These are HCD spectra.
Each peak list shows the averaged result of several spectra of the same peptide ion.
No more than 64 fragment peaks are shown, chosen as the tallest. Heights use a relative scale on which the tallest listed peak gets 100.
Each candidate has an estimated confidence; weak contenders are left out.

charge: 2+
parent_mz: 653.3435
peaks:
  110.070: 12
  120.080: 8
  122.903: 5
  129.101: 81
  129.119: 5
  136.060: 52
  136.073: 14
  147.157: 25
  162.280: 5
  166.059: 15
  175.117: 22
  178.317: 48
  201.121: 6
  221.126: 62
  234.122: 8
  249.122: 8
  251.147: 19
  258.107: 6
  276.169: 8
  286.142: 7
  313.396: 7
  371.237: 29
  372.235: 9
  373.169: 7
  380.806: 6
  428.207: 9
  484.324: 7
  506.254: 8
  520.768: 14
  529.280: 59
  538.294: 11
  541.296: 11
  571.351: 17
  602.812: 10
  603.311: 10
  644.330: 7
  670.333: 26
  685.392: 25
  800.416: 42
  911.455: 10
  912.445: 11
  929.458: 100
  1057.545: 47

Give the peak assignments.
175.117: y1 +R, 371.237: y3 +PV, 484.324: y4 +L, 571.351: y5 +S, 685.392: y6 +N, 800.416: y7 +D, 929.458: y8 +E, 1057.545: y9 +K, 529.280: y9(2+), 602.812: y10(2+) +F, 249.122: b2 +TF, 506.254: b4 +KE, 911.455: y8-H2O, 520.768: y9-NH3(2+), 221.126: a2, 644.330: p-H2O(2+), 201.121: internal SL, 276.169: internal FK, 373.169: internal KED, 120.080: imm F, 372.235: y3 13C, 603.311: y10(2+) 13C, 912.445: y8-H2O 13C

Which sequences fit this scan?
TFKEDNSLPVR
P(correct): 99%
Other possibilities: none in contention

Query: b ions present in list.
b2 and b4.

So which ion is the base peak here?
Ion y8 is the peak at m/z 929.458: the last 8 residues (EDNSLPVR), charge 1+.

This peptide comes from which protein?
Alkyl hydroperoxide reductase subunit F (ahpF, P35340), residues 51 to 61.